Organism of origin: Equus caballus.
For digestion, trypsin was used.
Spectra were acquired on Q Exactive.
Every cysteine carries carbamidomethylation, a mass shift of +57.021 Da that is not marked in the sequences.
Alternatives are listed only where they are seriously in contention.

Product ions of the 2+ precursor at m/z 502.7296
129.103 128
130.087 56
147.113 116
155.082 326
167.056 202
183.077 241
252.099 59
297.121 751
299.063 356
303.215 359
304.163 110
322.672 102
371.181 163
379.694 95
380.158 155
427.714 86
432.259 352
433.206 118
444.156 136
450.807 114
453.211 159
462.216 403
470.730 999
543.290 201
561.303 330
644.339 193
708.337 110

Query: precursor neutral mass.
With 1.00728 as the proton mass, (m/z − 1.00728) × 2 = 1003.445 Da.

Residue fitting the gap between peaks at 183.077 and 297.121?
A residue mass of 114.043, that of asparagine (N), matches the observed gap of 114.044.

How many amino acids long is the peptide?
A total of 8 residues.

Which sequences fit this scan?
[Gln->pyro-Glu]-QANM[Oxidation]EERK, 99%

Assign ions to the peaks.
m/z 129.103: y1-H2O
m/z 130.087: y1-NH3
m/z 147.113: y1
m/z 155.082: a2
m/z 183.077: b2
m/z 297.121: b3
m/z 303.215: y2
m/z 380.158: b4-CH4SO
m/z 432.259: y3
m/z 444.156: b4
m/z 470.730: precursor-CH4SO^2+
m/z 543.290: y4-H2O
m/z 561.303: y4
m/z 644.339: y5-CH4SO
m/z 708.337: y5

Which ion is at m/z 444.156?
The peak at m/z 444.156 is b4: the first 4 residues (QANM), charge 1+.

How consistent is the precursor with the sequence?
The deviation from the calculated m/z of 502.7269 is +5.3 ppm.

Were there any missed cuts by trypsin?
The peptide has 1, after R7.